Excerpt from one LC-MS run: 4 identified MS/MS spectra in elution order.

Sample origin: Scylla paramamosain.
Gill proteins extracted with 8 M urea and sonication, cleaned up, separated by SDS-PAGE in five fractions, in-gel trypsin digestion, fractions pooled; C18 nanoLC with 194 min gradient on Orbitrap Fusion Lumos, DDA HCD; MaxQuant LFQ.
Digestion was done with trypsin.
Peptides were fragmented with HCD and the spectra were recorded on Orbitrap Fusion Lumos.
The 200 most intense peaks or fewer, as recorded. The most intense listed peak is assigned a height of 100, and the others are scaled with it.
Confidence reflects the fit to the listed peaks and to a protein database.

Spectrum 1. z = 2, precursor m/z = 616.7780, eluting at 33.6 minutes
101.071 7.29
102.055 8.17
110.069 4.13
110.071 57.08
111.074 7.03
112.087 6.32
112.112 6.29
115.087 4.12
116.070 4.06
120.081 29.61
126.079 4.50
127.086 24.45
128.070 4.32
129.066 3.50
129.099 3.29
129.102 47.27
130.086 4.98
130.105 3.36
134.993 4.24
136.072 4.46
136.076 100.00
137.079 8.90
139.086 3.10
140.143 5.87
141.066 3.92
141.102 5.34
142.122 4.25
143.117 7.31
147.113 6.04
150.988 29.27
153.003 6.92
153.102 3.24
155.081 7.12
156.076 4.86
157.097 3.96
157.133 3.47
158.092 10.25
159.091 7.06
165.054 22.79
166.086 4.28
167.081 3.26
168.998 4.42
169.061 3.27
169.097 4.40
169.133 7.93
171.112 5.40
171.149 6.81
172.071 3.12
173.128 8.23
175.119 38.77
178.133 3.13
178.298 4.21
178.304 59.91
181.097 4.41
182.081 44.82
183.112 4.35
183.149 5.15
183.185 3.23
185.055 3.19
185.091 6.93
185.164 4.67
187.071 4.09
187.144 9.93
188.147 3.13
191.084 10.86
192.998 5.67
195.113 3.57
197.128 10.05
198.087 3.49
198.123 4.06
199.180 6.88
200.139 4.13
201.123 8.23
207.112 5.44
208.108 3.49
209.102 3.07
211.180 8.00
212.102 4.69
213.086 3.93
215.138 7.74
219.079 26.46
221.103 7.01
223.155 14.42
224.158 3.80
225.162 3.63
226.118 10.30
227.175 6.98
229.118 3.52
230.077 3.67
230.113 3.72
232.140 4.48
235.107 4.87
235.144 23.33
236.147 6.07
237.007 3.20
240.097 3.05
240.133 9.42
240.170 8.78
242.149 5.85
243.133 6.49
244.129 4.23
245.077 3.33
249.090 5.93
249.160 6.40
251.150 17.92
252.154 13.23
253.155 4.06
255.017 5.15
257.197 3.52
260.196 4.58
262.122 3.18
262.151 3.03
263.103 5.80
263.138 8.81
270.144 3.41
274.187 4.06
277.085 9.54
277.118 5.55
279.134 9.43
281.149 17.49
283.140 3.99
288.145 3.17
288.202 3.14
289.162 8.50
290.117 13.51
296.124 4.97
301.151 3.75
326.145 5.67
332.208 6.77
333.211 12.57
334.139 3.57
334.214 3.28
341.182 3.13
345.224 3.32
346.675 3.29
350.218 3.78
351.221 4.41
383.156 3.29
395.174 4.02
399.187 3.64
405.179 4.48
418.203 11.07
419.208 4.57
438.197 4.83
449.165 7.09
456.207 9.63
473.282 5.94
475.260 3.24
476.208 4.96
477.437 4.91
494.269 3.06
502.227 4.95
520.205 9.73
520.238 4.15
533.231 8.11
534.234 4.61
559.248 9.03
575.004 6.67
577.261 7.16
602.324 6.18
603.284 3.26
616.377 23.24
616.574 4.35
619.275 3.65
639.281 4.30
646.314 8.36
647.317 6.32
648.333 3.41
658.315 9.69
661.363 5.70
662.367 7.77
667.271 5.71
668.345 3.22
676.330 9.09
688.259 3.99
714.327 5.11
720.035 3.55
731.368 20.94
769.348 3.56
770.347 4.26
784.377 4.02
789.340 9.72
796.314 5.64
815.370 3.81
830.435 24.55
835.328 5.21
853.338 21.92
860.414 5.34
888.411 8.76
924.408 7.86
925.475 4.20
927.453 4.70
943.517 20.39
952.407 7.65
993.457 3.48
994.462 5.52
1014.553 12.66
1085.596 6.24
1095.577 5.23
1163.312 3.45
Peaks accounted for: {"182.081": "y1+ +Y", "281.149": "y2+ +V", "277.085": "b2+ +M(ox)E", "405.179": "b3+ +K", "520.205": "b4+ +D", "667.271": "b5+ +F", "334.139": "b5++", "796.314": "b6+ +E", "853.338": "b7+ +G", "952.407": "b8+ +V", "263.138": "y2-H2O+", "213.086": "b2-CH4SO+", "341.182": "b3-CH4SO+", "456.207": "b4-CH4SO+", "789.340": "b7-CH4SO+", "835.328": "b7-H2O+", "888.411": "b8-CH4SO+", "249.090": "a2+", "639.281": "a5+", "924.408": "a8+", "449.165": "internal-DFEG", "520.238": "internal-EKDF", "102.055": "E immonium", "120.081": "F immonium", "136.076": "Y immonium", "137.079": "Y immonium 13C"}
Peptide candidates: {"M(ox)EKDFEGVVY": "90%"}

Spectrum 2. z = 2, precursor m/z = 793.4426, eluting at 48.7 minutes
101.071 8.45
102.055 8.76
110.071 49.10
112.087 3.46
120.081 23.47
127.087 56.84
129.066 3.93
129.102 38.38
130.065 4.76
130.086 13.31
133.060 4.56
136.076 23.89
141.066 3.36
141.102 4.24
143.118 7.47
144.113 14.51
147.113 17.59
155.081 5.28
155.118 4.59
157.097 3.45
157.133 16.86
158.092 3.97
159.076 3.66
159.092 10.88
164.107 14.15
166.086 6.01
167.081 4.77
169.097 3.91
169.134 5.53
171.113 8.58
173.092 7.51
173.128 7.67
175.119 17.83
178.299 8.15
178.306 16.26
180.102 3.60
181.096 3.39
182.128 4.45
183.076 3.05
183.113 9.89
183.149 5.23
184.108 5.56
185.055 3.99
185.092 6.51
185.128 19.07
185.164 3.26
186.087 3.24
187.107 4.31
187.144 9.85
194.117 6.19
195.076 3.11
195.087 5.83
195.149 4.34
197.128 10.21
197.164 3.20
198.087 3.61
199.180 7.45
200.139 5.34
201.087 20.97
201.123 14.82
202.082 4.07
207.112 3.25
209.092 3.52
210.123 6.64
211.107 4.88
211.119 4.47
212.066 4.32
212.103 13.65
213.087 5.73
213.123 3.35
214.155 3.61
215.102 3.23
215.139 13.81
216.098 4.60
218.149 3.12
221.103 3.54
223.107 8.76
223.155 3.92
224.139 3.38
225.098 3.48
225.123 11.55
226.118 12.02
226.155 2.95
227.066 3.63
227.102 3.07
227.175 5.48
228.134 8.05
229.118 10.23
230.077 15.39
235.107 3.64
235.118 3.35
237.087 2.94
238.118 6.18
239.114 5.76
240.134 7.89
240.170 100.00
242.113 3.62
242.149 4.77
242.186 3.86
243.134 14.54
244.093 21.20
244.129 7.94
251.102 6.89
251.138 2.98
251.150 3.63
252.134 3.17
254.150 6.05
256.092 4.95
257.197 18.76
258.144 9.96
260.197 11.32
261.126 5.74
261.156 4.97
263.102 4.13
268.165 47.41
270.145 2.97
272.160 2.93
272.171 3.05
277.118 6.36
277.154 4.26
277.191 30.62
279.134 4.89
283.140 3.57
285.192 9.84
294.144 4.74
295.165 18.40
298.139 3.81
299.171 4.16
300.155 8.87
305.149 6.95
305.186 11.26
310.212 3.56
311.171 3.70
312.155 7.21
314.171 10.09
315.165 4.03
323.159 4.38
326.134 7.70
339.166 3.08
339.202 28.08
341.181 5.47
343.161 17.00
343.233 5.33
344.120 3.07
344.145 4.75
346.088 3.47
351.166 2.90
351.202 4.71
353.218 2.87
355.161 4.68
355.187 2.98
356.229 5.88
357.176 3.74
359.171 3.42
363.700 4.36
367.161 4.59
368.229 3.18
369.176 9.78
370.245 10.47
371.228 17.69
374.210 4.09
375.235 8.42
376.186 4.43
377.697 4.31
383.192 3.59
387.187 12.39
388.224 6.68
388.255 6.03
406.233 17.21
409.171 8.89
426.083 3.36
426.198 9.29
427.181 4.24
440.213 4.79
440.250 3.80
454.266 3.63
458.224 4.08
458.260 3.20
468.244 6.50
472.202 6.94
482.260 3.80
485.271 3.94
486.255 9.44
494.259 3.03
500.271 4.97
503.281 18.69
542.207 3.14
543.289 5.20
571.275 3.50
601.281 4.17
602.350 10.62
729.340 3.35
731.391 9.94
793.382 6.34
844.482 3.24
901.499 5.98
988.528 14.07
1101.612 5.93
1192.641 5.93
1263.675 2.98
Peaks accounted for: {"147.113": "y1+ +K", "260.197": "y2+ +I", "388.255": "y3+ +Q", "503.281": "y4+ +D", "602.350": "y5+ +V", "731.391": "y6+ +E", "844.482": "y7+ +I", "901.499": "y8+ +G", "988.528": "y9+ +S", "1101.612": "y10+ +L", "285.192": "b2+ +K(carb)L", "356.229": "b3+ +A", "485.271": "b4+ +E", "129.102": "y1-H2O+", "130.086": "y1-NH3+", "242.186": "y2-H2O+", "370.245": "y3-H2O+", "371.228": "y3-NH3+", "486.255": "y4-NH3+", "268.165": "b2-NH3+", "339.202": "b3-NH3+", "468.244": "b4-NH3+", "144.113": "a1+", "257.197": "a2+", "240.134": "internal-LSG-H2O", "258.144": "internal-LSG", "300.155": "internal-GIE", "314.171": "internal-LAE", "326.134": "internal-EVD-H2O", "343.161": "internal-VDQ", "344.145": "internal-EVD", "357.176": "internal-DQI", "387.187": "internal-ELSG", "472.202": "internal-EVDQ", "101.071": "Q immonium", "102.055": "E immonium"}
Peptide candidates: {"K(carb)LAELSGIEVDQIK": "85%", "something unlisted": "15%"}

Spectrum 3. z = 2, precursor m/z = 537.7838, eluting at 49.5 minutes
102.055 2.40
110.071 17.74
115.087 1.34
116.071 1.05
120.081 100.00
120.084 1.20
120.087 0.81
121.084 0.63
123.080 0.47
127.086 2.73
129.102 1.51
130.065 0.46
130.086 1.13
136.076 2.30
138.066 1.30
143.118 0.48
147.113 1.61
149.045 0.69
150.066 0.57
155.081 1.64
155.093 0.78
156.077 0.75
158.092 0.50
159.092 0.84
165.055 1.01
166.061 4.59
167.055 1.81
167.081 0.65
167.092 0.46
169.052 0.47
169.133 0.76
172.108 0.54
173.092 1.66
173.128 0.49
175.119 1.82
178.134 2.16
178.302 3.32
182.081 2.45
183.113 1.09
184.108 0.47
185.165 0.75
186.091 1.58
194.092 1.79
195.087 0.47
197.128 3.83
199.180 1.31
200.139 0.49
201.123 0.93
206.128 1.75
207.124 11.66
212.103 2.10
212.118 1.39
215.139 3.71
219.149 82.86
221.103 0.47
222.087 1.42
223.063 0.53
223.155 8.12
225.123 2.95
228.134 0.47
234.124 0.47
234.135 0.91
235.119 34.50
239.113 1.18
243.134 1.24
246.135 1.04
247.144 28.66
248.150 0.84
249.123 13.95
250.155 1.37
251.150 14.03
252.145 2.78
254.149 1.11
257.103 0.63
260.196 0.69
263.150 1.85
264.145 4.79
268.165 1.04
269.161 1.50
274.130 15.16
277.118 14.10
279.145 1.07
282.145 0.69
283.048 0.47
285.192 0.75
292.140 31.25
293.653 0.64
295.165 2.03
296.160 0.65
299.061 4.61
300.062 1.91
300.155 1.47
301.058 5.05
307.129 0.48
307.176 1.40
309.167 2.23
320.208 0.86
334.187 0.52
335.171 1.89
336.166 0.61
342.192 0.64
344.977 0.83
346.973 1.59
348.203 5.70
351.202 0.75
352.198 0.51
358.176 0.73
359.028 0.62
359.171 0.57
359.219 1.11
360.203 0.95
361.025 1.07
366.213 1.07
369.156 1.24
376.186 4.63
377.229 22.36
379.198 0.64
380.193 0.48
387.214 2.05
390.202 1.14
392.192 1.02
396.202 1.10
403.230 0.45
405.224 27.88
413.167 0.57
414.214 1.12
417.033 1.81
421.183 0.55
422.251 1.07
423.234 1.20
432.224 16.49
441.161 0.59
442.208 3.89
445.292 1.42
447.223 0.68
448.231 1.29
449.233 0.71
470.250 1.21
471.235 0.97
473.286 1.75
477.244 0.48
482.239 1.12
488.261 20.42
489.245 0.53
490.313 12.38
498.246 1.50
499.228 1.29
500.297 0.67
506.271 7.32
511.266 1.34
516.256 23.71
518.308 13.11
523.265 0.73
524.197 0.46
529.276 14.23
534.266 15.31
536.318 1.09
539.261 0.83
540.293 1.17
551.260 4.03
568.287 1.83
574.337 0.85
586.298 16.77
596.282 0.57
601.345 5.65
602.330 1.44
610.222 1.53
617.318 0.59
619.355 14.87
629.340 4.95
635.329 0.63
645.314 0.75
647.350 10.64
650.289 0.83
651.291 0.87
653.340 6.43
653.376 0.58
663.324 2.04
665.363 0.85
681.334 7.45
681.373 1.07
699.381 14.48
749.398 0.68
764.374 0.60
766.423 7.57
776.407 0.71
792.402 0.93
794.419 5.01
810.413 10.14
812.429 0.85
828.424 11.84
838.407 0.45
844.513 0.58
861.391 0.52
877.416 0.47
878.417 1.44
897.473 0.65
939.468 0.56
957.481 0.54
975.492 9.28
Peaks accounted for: {"182.081": "y1+ +Y", "295.165": "y2+ +L", "432.224": "y3+ +H", "529.276": "y4+ +P", "586.298": "y5+ +G", "293.653": "y5++", "699.381": "y6+ +L", "828.424": "y7+ +E", "975.492": "y8+ +F", "247.144": "b2+ +VF", "376.186": "b3+ +E", "414.214": "y3-H2O+", "511.266": "y4-H2O+", "810.413": "y7-H2O+", "957.481": "y8-H2O+", "358.176": "b3-H2O+", "219.149": "a2+", "127.086": "internal-GP-CO", "155.081": "internal-GP", "207.124": "internal-PH-CO", "215.139": "internal-EL-CO", "223.155": "internal-HL-CO", "225.123": "internal-EL-H2O", "235.119": "internal-PH", "243.134": "internal-EL", "249.123": "internal-FE-CO", "251.150": "internal-HL", "268.165": "internal-LGP", "277.118": "internal-FE", "282.145": "internal-ELG-H2O", "292.140": "internal-GPH", "300.155": "internal-ELG", "348.203": "internal-PHL", "390.202": "internal-FEL", "405.224": "internal-LGPH", "447.223": "internal-FELG", "102.055": "E immonium", "110.071": "H immonium", "120.081": "F immonium", "136.076": "Y immonium", "121.084": "F immonium 13C"}
Peptide candidates: {"VFELGPHLY": "99%"}

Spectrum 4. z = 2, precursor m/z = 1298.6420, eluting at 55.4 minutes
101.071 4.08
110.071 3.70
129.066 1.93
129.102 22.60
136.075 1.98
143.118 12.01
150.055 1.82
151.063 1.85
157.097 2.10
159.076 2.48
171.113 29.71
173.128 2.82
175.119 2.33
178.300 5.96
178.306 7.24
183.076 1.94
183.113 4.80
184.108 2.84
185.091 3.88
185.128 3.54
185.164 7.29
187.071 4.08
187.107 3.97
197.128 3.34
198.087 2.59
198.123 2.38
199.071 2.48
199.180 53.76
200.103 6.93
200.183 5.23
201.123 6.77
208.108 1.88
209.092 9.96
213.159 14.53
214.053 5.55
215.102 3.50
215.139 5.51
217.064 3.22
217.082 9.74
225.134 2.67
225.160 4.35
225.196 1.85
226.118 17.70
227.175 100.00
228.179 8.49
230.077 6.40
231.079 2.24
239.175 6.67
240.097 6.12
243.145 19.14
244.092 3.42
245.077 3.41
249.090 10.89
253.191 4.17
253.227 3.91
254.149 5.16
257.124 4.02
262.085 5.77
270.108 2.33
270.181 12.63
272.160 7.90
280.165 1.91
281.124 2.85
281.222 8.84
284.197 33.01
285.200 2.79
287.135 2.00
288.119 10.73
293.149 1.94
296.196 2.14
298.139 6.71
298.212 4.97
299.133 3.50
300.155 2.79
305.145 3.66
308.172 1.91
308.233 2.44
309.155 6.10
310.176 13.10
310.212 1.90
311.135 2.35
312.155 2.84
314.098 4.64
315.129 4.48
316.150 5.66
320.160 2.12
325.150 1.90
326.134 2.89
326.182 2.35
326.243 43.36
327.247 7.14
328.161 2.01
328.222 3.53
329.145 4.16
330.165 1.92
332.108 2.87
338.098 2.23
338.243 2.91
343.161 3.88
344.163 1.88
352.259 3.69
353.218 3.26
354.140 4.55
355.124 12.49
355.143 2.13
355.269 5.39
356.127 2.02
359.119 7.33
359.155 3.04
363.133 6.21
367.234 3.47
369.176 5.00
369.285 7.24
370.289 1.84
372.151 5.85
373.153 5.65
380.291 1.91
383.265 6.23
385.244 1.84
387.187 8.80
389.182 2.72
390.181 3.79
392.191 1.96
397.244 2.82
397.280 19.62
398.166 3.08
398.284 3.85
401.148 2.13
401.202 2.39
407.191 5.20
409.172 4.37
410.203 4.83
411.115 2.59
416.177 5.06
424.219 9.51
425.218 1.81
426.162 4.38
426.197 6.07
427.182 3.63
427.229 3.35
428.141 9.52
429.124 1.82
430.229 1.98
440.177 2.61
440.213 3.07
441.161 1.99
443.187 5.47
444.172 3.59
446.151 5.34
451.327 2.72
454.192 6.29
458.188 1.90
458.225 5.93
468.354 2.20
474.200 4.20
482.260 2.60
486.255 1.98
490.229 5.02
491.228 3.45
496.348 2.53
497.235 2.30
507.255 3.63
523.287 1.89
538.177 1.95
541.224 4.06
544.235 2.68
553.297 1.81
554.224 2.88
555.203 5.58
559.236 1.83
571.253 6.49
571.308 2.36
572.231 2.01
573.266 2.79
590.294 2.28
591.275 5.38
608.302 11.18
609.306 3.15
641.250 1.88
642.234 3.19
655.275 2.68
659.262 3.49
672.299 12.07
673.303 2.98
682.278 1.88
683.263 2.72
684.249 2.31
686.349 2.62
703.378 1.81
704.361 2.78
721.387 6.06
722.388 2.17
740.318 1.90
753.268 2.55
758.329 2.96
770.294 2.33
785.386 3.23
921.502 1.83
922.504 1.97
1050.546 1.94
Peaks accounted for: {"310.176": "y2+ +KY", "424.219": "y3+ +N", "571.253": "y4+ +M(ox)", "672.299": "y5+ +T", "785.386": "y6+ +I", "227.175": "b2+ +LL", "326.243": "b3+ +V", "397.280": "b4+ +A", "496.348": "b5+ +V", "293.149": "y2-NH3+", "407.191": "y3-NH3+", "507.255": "y4-CH4SO+", "554.224": "y4-NH3+", "608.302": "y5-CH4SO+", "655.275": "y5-NH3+", "721.387": "y6-CH4SO+", "921.502": "y8-CH4SO+", "1050.546": "y9-CH4SO+", "308.233": "b3-H2O+", "199.180": "a2+", "369.285": "a4+", "468.354": "a5+", "254.149": "internal-AVT-H2O", "270.108": "internal-TDA-H2O", "270.181": "internal-VAV", "272.160": "internal-AVT", "284.197": "internal-LVA", "288.119": "internal-TDA", "298.139": "internal-VTD-H2O", "310.212": "internal-IIT-H2O", "312.155": "internal-ESI-H2O", "314.098": "internal-DES-H2O", "315.129": "internal-DAQ", "316.150": "internal-VTD", "328.161": "internal-AQQ", "328.222": "internal-IIT", "329.145": "internal-DVN", "330.165": "internal-ESI", "332.108": "internal-DES", "343.161": "internal-QDV", "359.119": "internal-NDE", "363.133": "internal-TM(ox)N", "372.151": "internal-QQD", "383.265": "internal-LVAV", "387.187": "internal-AVTD", "390.181": "internal-M(ox)NK", "416.177": "internal-TDAQ", "443.187": "internal-DAQQ", "444.172": "internal-DVND", "446.151": "internal-NDES", "458.188": "internal-VNDE", "491.228": "internal-TM(ox)NK", "101.071": "Q immonium", "136.075": "Y immonium", "200.183": "a2+ 13C", "228.179": "b2+ 13C", "285.200": "internal-LVA 13C", "327.247": "b3+ 13C", "344.163": "internal-QDV 13C", "370.289": "a4+ 13C", "398.284": "b4+ 13C", "425.218": "y3+ 13C", "609.306": "y5-CH4SO+ 13C", "673.303": "y5+ 13C", "722.388": "y6-CH4SO+ 13C", "922.504": "y8-CH4SO+ 13C"}
Peptide candidates: {"LLVAVTDAQQDVNDESIITM(ox)NKY": "85%", "something unlisted": "15%"}